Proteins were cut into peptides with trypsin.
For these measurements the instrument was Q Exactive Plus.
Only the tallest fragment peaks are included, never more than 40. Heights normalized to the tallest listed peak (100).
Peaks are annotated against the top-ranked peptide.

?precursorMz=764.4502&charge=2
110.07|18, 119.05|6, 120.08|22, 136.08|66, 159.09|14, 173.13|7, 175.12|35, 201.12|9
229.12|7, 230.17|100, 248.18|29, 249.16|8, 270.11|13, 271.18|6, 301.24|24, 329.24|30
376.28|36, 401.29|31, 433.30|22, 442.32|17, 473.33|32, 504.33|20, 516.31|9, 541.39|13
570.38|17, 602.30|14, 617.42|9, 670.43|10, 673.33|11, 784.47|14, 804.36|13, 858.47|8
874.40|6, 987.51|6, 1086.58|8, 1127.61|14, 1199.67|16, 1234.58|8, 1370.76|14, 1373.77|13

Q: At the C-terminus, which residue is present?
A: R, arginine.

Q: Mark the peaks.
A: [(175.12, "y1 +R"), (401.29, "y3 +LI"), (516.31, "y4 +D"), (858.47, "y7 +NVE"), (987.51, "y8 +E"), (1086.58, "y9 +V"), (1199.67, "y10 +L"), (329.24, "b1 +[+229.1629]-V"), (442.32, "b2 +L"), (541.39, "b3 +V"), (670.43, "b4 +E"), (784.47, "b5 +N"), (1127.61, "b8 +VED"), (271.18, "y2-NH3"), (301.24, "a1"), (230.17, "intact tag")]

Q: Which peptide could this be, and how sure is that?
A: [+229.1629]-VLVENVEDLIR, probability 0.99
Probably mixed in: [+229.1629]-GEADAMSLDGGYLYIAGK[+229.1629] [z=3] - y1 376.28, y2 433.30, y3 504.33, b4 602.30, y4 617.42, b5 673.33